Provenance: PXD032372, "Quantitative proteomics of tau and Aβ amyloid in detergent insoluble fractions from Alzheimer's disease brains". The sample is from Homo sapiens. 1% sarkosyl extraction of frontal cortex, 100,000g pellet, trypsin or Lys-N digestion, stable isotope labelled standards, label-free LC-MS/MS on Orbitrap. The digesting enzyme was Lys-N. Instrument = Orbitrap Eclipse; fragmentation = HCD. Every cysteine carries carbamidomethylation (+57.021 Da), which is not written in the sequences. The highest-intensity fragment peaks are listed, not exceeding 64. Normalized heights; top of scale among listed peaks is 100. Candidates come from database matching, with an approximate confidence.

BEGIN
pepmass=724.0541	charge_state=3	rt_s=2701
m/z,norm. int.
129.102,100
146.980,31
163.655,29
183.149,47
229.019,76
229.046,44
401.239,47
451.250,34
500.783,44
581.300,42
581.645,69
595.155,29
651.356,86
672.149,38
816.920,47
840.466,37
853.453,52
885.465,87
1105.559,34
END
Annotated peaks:
ion	m/z
y4	401.239
b8(2+)	451.250
b9(2+)	500.783
b15(2+)	816.920
Putative peptide: KCRSAGIKVIM[Oxidation]VTGDHPITA, uncertain, 60%